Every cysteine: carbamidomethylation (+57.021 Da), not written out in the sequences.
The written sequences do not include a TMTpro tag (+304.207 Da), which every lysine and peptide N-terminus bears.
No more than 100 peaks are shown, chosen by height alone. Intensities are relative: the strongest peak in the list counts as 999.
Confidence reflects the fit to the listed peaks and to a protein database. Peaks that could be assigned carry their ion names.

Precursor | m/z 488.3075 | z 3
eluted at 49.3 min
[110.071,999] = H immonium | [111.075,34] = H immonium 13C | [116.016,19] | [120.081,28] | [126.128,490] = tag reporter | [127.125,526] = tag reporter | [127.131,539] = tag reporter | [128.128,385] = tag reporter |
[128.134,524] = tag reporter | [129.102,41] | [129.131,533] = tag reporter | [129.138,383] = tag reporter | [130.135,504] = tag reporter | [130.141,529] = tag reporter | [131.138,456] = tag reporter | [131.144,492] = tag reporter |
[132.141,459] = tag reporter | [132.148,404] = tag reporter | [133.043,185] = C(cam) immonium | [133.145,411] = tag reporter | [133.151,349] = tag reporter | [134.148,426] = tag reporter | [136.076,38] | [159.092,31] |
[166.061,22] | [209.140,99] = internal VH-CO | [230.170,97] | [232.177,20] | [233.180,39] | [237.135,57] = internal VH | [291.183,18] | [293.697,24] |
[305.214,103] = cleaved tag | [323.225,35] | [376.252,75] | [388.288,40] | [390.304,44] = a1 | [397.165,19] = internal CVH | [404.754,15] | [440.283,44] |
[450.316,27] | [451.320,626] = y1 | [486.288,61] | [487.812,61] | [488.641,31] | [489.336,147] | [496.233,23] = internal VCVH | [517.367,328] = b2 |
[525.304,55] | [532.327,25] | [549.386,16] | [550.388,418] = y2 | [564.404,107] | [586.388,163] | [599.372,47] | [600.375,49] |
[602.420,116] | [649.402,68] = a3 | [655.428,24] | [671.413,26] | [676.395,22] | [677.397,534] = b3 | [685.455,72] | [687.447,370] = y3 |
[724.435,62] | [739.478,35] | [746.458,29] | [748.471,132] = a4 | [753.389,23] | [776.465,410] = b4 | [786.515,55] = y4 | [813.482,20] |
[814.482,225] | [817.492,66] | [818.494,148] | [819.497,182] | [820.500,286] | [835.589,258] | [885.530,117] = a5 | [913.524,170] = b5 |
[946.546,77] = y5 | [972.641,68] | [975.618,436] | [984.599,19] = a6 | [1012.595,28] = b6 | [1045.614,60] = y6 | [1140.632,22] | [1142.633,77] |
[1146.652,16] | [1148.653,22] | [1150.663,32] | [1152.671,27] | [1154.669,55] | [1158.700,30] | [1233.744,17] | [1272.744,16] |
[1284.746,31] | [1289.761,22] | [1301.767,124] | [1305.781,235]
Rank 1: LVCVHVK (secure)
Formula: C54[13C]14H117N13[15N]4O15S | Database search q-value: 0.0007 | Organism: Rattus norvegicus | Measured neutral mass: 1461.901 Da | Residues the ladder does not order: none

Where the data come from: The biological source of the sample is Rattus norvegicus. Sample details: material: hippocampus; time: young adult (8 weeks old at start); tmt mix: ethanol gavage and water gavage rats; fraction: 19. Enzyme: trypsin. Instrument: Q Exactive HF.